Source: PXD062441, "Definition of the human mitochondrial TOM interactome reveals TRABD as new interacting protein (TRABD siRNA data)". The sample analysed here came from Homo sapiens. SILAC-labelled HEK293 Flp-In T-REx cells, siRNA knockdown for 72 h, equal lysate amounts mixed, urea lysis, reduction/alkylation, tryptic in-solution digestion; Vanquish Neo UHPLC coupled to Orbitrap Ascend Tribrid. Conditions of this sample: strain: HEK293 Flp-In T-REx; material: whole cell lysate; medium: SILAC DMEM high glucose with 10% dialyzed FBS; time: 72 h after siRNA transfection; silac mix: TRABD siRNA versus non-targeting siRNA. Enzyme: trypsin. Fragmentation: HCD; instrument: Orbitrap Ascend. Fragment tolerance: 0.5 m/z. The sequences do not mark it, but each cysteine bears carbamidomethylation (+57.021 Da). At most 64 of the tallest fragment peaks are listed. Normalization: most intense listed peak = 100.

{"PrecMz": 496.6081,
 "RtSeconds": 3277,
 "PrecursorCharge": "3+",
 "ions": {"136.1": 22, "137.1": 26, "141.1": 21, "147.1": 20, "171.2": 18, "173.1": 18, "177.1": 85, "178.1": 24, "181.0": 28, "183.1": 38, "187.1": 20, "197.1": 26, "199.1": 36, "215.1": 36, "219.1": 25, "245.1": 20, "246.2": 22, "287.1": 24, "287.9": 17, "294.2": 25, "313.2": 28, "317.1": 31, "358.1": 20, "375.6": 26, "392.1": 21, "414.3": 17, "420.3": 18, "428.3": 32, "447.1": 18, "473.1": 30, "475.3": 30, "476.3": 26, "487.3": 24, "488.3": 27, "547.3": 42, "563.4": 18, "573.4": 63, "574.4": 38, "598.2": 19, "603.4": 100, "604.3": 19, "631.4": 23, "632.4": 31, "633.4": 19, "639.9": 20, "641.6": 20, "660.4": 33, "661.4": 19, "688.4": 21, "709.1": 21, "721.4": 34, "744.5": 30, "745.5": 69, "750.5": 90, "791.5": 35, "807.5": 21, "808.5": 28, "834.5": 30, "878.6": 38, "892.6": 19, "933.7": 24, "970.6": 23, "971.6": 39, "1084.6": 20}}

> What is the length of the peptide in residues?
The peptide has 14 residues.

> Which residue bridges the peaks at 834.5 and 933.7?
The distance between the peaks is 99.2, which fits the residue mass of valine (V), 99.1.

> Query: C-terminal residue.
Lysine [K].

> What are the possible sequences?
1. APIICVLGHVDTGK(+8.01): 0.99

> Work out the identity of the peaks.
[(547.3, "y10^2"), (721.4, "y7"), (660.4, "y12^2"), (428.3, "y4"), (834.5, "y8"), (313.2, "y3"), (137.1, "y1-H2O"), (933.7, "y9"), (141.1, "a2"), (709.1, "y13^2")]

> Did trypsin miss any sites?
Count: 0.

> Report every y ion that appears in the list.
y3, y4, y7, y8, y9, y10, y12 and y13.